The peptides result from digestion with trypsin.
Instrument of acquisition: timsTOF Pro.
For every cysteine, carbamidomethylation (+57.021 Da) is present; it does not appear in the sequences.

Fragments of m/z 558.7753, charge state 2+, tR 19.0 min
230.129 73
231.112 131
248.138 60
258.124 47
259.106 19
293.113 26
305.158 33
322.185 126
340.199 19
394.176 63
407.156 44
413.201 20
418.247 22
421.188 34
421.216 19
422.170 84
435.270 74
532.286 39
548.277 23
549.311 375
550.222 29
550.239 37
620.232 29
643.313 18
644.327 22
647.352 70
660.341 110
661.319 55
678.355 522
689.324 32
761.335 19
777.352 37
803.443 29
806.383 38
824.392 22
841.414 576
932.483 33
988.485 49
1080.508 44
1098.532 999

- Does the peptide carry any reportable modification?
  No, there is none to report.

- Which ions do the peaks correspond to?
  322.185: y2 | 435.270: y3 | 549.311: y4 | 678.355: y5 | 841.414: y6 | 421.216: y6^2+ | 988.485: y7 | 305.158: y2-NH3 | 418.247: y3-NH3 | 532.286: y4-NH3 | 660.341: y5-H2O | 661.319: y5-NH3 | 824.392: y6-NH3 | 258.124: b2-H2O | 259.106: b2-NH3 | 421.188: b3-H2O | 422.170: b3-NH3 | 550.222: b4-H2O | 777.352: b6-H2O | 248.138: a2 | 293.113: int. YE | 407.156: int. YEN

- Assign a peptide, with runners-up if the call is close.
  QFYENLFR (almost certain)